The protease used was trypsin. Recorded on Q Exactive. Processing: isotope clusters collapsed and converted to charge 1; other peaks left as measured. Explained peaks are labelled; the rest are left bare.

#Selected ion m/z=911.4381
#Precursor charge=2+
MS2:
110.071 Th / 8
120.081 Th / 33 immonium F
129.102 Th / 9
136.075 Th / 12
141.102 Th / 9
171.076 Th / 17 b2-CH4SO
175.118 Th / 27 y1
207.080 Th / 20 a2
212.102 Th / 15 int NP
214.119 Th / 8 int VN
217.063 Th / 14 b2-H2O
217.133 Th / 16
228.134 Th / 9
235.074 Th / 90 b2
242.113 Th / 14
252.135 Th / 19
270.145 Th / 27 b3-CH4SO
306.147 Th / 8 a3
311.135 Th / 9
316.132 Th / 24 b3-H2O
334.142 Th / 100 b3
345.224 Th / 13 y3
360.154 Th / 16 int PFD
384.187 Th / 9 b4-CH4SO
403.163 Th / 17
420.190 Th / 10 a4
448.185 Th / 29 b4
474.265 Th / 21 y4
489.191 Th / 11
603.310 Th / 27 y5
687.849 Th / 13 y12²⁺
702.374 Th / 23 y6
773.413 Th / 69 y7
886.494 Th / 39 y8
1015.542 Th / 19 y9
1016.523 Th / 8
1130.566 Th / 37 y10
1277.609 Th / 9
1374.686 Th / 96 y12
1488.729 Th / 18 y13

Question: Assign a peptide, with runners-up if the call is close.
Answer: M(ox)SVNPFDEIAVEEAVR
Probability correct: 0.99

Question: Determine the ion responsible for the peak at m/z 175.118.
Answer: The peak at m/z 175.118 belongs to y1, i.e. the last residue (R), charge 1+.